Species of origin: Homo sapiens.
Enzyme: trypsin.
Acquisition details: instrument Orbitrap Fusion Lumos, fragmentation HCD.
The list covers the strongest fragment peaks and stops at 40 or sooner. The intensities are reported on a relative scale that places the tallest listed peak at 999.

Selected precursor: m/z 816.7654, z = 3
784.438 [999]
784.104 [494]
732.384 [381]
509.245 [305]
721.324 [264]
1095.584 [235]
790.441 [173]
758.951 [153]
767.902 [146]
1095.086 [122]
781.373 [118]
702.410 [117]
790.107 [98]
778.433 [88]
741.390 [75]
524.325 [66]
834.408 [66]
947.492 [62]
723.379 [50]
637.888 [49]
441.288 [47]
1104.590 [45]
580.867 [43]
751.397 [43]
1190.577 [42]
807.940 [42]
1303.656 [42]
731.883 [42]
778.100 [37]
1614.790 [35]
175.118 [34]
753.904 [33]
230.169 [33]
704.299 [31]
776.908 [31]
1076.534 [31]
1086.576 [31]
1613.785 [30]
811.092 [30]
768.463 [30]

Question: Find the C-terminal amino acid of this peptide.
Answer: Arginine (R).

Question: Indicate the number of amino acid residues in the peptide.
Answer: It has 16 residues.

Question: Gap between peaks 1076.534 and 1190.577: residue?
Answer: The step is 114.043; asparagine (N) has residue mass 114.043 and matches it.

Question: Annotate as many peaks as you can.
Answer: 175.118 (y1 +R), 509.245 (y4 +GYN), 721.324 (y6 +PD), 834.408 (y7 +I), 947.492 (y8 +L), 1076.534 (y9 +E), 1190.577 (y10 +N), 1303.656 (y11 +L), 441.288 (b3(2+) +(+304.21)-K(+304.21)SG), 751.397 (b8(2+)), 807.940 (b9(2+) +L), 704.299 (y6-NH3), 1613.785 (y15-H3PO4), 524.325 (b5-H3PO4(2+)), 580.867 (b6-H3PO4(2+)), 637.888 (b7-H3PO4(2+)), 702.410 (b8-H3PO4(2+)), 758.951 (b9-H3PO4(2+)), 784.104 (precursor-H3PO4(3+)), 811.092 (precursor-NH3(3+)), 784.438 (precursor-H3PO4(3+) iso1), 1614.790 (y15-H3PO4 iso1)

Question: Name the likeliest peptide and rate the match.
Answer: (+304.21)-K(+304.21)SGPS(+79.97)LNELIPDGYNR
ID confidence: fairly high